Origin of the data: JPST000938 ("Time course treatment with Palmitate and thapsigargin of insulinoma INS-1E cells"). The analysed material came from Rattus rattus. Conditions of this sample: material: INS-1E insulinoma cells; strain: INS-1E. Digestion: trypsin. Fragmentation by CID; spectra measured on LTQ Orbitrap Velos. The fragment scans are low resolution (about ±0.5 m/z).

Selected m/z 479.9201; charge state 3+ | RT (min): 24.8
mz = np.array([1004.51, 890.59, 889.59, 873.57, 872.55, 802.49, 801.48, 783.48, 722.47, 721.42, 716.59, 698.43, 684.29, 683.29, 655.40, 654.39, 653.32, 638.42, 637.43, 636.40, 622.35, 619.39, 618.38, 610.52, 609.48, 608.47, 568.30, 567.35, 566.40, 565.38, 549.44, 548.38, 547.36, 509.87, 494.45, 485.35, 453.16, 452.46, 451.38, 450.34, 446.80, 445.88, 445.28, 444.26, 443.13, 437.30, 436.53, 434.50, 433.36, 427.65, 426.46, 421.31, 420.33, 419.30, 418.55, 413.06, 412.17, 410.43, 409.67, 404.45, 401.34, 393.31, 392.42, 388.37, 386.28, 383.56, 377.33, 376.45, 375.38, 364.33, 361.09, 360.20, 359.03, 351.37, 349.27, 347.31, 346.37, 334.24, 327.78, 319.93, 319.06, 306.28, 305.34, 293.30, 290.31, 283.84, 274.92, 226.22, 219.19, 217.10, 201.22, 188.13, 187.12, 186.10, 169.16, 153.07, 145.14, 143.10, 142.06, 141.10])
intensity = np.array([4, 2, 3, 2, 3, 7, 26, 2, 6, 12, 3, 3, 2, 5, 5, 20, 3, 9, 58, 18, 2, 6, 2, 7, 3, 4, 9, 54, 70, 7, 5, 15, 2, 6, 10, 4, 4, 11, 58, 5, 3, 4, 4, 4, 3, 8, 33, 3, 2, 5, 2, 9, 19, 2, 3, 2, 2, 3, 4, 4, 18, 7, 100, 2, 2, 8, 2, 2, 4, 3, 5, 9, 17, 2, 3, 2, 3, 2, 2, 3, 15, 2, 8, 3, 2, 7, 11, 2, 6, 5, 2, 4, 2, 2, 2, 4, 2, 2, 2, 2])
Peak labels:
- y1, 451.38
- y2, 566.40
- y3, 637.43
- y5^2+, 436.53
- y6^2+, 509.87
- b1, 420.33
- b3, 654.39
- b4, 801.48
- b4^2+, 401.34
- b5, 872.55
- b6^2+, 494.45
- y2-H2O, 548.38
- y3-H2O, 619.39
- b3-H2O, 636.40
- b4-H2O^2+ or a1, 392.42
- y1 isotope, 452.46
- y2-H2O isotope, 549.44
- y3 isotope, 638.42
- b3 isotope, 655.40
- b4 isotope, 802.49
- b5 isotope, 873.57
Ranking:
- [iTRAQ8plex]-DFSM[Oxidation]ADK[iTRAQ8plex], probability 0.99
Mods: an iTRAQ 8-plex tag on the N-terminus, oxidation on M4 and an iTRAQ 8-plex tag on K7
Elemental formula: C48[13C]14H100N14[15N]2O20S
Precursor error: -3.2 ppm
Explained intensity: 57%
From protein: Coatomer subunit beta' (Copb2, O35142)
Measured neutral mass: 1436.738 Da
Order not shown by the fragments: none